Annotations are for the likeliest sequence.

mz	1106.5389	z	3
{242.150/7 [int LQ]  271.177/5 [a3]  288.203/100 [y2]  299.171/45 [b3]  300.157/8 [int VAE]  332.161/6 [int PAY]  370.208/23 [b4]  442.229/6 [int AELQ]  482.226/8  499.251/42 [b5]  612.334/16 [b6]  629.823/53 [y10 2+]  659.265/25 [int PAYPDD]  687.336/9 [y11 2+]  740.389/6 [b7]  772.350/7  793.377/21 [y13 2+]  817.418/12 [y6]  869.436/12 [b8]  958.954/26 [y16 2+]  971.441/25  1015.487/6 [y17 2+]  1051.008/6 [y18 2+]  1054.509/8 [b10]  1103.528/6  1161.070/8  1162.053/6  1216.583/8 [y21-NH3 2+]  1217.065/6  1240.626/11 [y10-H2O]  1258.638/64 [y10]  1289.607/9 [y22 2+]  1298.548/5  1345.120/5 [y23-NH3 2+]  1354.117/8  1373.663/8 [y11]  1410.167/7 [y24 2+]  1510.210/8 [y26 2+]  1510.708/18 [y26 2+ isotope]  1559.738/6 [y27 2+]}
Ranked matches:
* [Carbamidomethyl]-AAVAELQEQGYALPAYPDDPKTDEERDIR, likely, 75%
Neutral mass: 3316.595 Da

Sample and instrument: Species sampled: Streptomyces peucetius subsp. caesius. The proteins had been digested by trypsin. Instrument: Q Exactive HF, HCD.